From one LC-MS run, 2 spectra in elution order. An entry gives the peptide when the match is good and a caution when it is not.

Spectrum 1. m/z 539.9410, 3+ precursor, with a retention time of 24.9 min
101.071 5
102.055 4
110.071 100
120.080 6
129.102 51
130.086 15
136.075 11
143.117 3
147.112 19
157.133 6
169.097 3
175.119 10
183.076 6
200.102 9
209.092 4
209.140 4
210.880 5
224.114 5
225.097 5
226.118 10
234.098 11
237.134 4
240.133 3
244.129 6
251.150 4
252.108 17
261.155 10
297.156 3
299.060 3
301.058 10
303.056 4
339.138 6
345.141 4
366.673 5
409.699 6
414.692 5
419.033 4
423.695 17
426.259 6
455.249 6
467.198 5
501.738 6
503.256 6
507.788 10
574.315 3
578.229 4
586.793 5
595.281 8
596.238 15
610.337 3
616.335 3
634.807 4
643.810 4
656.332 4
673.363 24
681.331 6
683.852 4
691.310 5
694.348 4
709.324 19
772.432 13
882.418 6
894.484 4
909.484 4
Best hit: not identified

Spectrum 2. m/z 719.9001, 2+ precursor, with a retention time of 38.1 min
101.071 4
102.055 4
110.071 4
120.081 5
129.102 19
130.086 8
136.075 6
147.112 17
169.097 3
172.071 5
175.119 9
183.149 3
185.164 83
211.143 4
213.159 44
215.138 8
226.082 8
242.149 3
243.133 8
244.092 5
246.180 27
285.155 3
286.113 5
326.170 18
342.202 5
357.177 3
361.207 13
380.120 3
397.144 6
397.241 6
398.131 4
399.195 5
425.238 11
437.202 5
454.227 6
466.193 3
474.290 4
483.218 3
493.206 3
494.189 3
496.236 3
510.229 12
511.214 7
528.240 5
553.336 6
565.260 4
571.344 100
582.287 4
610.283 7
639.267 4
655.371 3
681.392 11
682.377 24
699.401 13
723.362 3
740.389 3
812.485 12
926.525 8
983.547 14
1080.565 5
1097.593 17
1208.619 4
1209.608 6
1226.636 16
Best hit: no reliable match

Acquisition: Proteins were cut into peptides with trypsin. For these measurements the instrument was Q Exactive HF.